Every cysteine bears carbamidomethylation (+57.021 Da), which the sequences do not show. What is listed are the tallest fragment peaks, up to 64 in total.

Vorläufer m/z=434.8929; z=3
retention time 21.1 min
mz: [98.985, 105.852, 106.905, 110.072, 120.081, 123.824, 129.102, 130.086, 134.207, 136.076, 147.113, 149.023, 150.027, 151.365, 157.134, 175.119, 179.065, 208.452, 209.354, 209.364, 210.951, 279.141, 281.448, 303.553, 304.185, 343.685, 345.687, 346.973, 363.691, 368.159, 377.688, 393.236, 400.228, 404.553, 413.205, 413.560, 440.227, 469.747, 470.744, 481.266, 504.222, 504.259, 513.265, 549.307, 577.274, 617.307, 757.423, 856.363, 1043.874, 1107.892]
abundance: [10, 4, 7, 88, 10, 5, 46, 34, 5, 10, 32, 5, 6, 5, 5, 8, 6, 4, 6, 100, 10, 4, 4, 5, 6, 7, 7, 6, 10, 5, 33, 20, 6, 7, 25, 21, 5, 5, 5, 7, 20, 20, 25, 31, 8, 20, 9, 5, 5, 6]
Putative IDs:
1) M[Oxidation]RAEIHALSMK (near certain, 99%)
PTMs: oxidation on M1
Elemental formula: C54H95N17O16S2
Mass error: -1.2 ppm
Intensity explained: 56%
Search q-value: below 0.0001
Protein match: BolA family transcriptional regulator (bolA, Q0K684)
Protein's organism: Cupriavidus necator
Precursor neutral mass: 1301.657 Da
Residues whose order the peaks leave open: M1-E4
Interpreted peaks:
immonium H: 110.072
y1-H2O: 129.102
y1-NH3: 130.086
y1: 147.113
y6++: 343.685
b6++: 377.688
y7++: 400.228
b7++: 413.205
precursor-CH4SO+++: 413.560
b4-CH4SO: 440.227
b8++: 469.747
b4: 504.222
b9-H2O++: 504.259
b9++: 513.265
y5: 549.307
b5: 617.307

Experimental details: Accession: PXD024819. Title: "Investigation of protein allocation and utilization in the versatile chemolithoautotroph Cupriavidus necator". Species sampled: Cupriavidus necator H16. Conditions of this sample: strain: H16 (DSM 428); genome: GCA_000009285.2; material: whole cells; setting: chemostat steady state; medium: minimal medium, ammonium limitation (fructose carbon source); dilution rate: 0.20 per hour. Proteins were digested with trypsin. Recorded with HCD fragmentation (instrument: Q Exactive HF).